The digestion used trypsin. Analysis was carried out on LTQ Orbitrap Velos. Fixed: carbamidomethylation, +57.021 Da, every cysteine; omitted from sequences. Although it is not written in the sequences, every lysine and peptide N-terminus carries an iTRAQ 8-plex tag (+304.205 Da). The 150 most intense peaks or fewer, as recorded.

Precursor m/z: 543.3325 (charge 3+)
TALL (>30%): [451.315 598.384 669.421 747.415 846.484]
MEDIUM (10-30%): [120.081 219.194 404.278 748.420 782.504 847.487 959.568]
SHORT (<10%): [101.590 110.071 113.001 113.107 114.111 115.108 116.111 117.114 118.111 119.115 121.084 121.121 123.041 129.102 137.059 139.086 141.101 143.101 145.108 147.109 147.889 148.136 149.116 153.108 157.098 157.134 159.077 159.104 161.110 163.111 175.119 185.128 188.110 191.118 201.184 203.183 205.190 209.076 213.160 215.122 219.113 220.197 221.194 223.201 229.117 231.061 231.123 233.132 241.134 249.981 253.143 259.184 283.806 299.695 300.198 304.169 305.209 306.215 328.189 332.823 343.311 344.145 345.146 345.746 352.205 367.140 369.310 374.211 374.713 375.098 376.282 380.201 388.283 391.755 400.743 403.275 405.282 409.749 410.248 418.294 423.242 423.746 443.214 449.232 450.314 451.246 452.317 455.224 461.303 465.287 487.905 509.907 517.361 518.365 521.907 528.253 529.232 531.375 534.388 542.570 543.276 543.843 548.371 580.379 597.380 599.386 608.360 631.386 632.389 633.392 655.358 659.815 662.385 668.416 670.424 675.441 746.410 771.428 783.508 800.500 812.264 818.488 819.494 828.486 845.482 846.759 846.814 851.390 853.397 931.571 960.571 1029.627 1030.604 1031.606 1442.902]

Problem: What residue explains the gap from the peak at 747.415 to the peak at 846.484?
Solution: The spacing comes out at 99.069. That corresponds to valine (V), residue mass 99.068.

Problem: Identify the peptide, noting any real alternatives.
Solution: VLDDVLAFK - near certain

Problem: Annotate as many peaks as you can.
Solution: b4 (747.415); b5 (846.484); y2 (598.384); y1 (451.315); y3 (669.421); b1 (404.278); b4 13C (748.420); b5 13C (847.487); b6 (959.568); y4 (782.504); y2++ (299.695); b3 (632.389); y2 13C (599.386); reporter ion (121.121); y3 13C (670.424); b2 (517.361); reporter ion (119.115); reporter ion (113.107); reporter ion (116.111); intact tag (305.209); reporter ion (117.114); LDD internal (344.145); reporter ion (114.111); AF-CO internal (191.118); b7 (1030.604); a5 (818.488); reporter ion (118.111); y1 13C (452.317); reporter ion (115.108); b6 13C (960.571); LA-CO internal (157.134); LA internal (185.128); y4 13C (783.508); DD internal (231.061); b1 13C (405.282); b3 13C (633.392); b7 13C (1031.606); AF internal (219.113); a1 (376.282); a5 13C (819.494); LD internal (229.117); LDDV internal (443.214); b2 13C (518.365); y2++ 13C (300.198); a6 (931.571); VL internal (213.160); LDD internal 13C (345.146); intact tag 13C (306.215); y4++ (391.755)

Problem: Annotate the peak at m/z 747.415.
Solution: The signal at m/z 747.415 is annotated b4: the first 4 residues (VLDD), charge 1+.

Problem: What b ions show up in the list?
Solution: b1, b2, b3, b4, b5, b6 and b7.

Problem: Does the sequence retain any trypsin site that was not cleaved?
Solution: No.